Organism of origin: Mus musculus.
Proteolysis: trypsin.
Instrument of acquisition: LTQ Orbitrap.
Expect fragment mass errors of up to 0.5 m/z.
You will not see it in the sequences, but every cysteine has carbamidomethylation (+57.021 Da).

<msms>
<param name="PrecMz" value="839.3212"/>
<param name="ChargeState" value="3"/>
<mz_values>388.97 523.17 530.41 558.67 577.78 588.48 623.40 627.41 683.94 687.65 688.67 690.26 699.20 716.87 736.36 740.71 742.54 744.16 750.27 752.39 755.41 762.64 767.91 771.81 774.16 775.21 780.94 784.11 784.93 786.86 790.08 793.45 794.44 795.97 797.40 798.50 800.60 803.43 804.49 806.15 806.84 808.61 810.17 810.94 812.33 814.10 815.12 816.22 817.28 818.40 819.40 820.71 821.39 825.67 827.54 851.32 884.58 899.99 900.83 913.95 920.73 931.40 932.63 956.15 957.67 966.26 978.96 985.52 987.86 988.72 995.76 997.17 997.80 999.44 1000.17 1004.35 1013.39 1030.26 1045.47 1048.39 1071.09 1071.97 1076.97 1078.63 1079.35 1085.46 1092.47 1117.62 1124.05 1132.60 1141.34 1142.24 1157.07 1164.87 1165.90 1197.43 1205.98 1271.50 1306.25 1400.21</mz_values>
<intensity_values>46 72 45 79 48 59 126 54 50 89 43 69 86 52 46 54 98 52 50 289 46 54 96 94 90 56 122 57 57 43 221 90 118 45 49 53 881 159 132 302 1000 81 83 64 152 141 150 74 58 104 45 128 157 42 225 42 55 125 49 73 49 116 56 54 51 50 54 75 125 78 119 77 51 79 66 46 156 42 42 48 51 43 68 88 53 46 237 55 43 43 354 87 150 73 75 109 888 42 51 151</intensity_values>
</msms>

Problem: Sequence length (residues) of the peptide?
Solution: A total of 20 residues.

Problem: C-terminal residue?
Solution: S = serine.

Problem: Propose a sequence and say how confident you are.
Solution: KFVEWLQNAEEES(+79.97)ES(+79.97)EGEES - 99%

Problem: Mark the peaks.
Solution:
y8	1013.39
y11	1400.21
b5	690.26
b6	803.43
b7	931.40
b8	1045.47
b10^2	623.40
b11^2	687.65
b12^2	752.39
b16^2	1048.39
b17^2	1076.97
b18^2	1141.34
b19^2	1205.98
y6-H2O	699.20
b13-H3PO4^2	786.86
b14-H3PO4^2	851.32
b16-H3PO4^2	999.44
b18-H3PO4^2	1092.47
b19-H3PO4^2	1157.07
b19-NH3^2 or b19-H2O^2	1197.43
p-H3PO4^3	806.84

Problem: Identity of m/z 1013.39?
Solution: m/z 1013.39, ion y8, the last 8 residues (SESEGEES), charge 1+.